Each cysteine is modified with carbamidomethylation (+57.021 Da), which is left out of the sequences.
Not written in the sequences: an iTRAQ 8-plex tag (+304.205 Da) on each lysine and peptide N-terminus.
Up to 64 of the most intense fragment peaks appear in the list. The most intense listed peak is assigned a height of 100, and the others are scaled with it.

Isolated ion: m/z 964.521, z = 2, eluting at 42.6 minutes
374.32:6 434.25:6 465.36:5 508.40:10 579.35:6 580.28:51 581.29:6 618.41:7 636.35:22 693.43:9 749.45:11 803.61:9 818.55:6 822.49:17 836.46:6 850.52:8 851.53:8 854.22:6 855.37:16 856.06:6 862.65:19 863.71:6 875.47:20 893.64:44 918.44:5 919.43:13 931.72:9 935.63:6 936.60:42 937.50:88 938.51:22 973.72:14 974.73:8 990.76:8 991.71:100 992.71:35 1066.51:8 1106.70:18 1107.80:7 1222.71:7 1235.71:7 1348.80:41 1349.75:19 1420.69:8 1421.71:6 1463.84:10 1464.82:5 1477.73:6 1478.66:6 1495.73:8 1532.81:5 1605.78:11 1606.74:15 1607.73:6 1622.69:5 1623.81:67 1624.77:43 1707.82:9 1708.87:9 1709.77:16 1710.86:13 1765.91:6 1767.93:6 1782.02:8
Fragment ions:
508.40,y(2)
862.65,y(5)
991.71,y(6)
1106.70,y(7)
1235.71,y(8)
618.41,y(8)++
1348.80,y(9)
1463.84,y(10)
465.36,b(1)
580.28,b(2)
693.43,b(3)
822.49,b(4)
937.50,b(5)
1066.51,b(6)
1222.71,b(7)
1420.69,b(9)
1477.73,b(10)
434.25,y(1)-NH3
973.72,y(6)-H2O
919.43,b(5)-H2O
581.29,b(2) isotope
863.71,y(5) isotope
938.51,b(5) isotope
992.71,y(6) isotope
1107.80,y(7) isotope
1349.75,y(9) isotope
1421.71,b(9) isotope
1464.82,y(10) isotope
1478.66,b(10) isotope
Rank 1: CDLEDERVVGK
Reliability: high
Runners-up: nothing close
Chemical formula: C67[13C]14H138N22[15N]2O27S
Calculated mass: 1927.0294 Da
Observed mass: 1927.027 Da
Residues the ladder does not order: none

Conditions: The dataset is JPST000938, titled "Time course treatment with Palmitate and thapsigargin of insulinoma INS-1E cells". Material from Rattus rattus was analysed. Recorded for this sample: material: INS-1E insulinoma cells; strain: INS-1E. Peptides were produced with trypsin as the protease. Recorded with CID fragmentation (instrument: LTQ Orbitrap Velos). Fragment m/z values are accurate only to about 0.5.